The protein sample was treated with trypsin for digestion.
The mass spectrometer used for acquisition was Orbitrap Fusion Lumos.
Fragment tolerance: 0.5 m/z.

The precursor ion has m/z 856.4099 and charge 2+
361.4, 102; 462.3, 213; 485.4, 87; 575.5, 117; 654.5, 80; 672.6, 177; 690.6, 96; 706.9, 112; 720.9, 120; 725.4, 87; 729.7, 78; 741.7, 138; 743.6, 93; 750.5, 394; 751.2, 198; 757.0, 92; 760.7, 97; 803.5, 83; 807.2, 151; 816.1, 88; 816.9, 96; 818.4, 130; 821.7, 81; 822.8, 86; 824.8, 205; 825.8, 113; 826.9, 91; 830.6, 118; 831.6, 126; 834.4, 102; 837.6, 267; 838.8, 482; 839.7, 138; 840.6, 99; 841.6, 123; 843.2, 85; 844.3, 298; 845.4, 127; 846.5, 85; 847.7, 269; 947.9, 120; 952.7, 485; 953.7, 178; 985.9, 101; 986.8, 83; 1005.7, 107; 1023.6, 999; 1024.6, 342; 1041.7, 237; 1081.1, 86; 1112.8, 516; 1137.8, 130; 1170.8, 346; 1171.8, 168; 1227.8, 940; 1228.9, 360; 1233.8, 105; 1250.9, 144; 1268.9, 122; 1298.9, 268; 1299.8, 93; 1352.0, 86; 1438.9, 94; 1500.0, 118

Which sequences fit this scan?
VLSNAGFADM[Oxidation]DLTWR (99%)

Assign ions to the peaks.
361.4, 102 y_2+; 462.3, 213 y_3+; 485.4, 87 b_5+; 575.5, 117 y_4+; 654.5, 80 ?; 672.6, 177 b_7-NH3+ or y_5-H2O+; 690.6, 96 y_5+; 706.9, 112 ?; 720.9, 120 ?; 725.4, 87 ?; 729.7, 78 ?; 741.7, 138 ?; 743.6, 93 b_8-NH3+; 750.5, 394 y_13++; 751.2, 198 ?; 757.0, 92 ?; 760.7, 97 b_8+; 803.5, 83 ?; 807.2, 151 y_14++; 816.1, 88 ?; 816.9, 96 ?; 818.4, 130 ?; 821.7, 81 ?; 822.8, 86 ?; 824.8, 205 ?; 825.8, 113 ?; 826.9, 91 ?; 830.6, 118 ?; 831.6, 126 ?; 834.4, 102 ?; 837.6, 267 y_6+; 838.8, 482 ?; 839.7, 138 ?; 840.6, 99 ?; 841.6, 123 ?; 843.2, 85 ?; 844.3, 298 ?; 845.4, 127 ?; 846.5, 85 ?; 847.7, 269 precursor-H2O++; 947.9, 120 ?; 952.7, 485 y_7+; 953.7, 178 y_7+ iso1; 985.9, 101 ?; 986.8, 83 ?; 1005.7, 107 b_10-NH3+ or y_8-H2O+; 1023.6, 999 y_8+; 1024.6, 342 y_8+ iso1; 1041.7, 237 ?; 1081.1, 86 ?; 1112.8, 516 ?; 1137.8, 130 b_11+; 1170.8, 346 y_9+; 1171.8, 168 y_9+ iso1; 1227.8, 940 y_10+; 1228.9, 360 y_10+ iso1; 1233.8, 105 b_12-NH3+; 1250.9, 144 b_12+; 1268.9, 122 ?; 1298.9, 268 y_11+; 1299.8, 93 y_11+ iso1; 1352.0, 86 b_13+; 1438.9, 94 ?; 1500.0, 118 y_13+

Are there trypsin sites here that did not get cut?
Missed sites: 0.